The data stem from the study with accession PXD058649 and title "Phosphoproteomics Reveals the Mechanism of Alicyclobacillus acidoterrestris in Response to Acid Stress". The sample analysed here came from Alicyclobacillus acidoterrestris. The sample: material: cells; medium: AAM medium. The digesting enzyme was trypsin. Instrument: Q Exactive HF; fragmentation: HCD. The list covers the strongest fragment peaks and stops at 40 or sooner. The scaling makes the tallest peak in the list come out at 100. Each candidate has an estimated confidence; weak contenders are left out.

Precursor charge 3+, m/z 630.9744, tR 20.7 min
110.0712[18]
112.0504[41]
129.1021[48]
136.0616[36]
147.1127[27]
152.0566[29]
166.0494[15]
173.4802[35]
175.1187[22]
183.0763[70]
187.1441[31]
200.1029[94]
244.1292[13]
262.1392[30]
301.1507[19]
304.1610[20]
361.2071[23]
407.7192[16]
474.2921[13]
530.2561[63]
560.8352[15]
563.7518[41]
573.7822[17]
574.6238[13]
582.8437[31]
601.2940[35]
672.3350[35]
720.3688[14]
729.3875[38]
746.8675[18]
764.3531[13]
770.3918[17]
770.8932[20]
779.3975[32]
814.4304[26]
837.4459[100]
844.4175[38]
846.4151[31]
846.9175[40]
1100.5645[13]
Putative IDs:
- AQAQKYDEIDKAPEER 90%
Modified residues: none; Formula: C80H127N23O30; Error: -5.6 ppm; Bonds covered: 8 of 15; From protein: Elongation factor Tu (tuf, T0D867); Position in protein: 42-57; Organism: Alicyclobacillus acidoterrestris
Peak annotations:
| m/z | ion |
|---|---|
| 200.1029 | b(2) |
| 183.0763 | b(2)-17 |
| 530.2561 | y(4) |
| 846.9175 | y(14)(2+) 13C |
| 729.3875 | y(6) |
| 844.4175 | y(7) |
| 601.2940 | y(5) |
| 846.4151 | y(14)(2+) |
| 175.1187 | y(1) |
| 304.1610 | y(2) |
| 301.1507 | y(5)(2+) |
| 746.8675 | y(12)(2+) |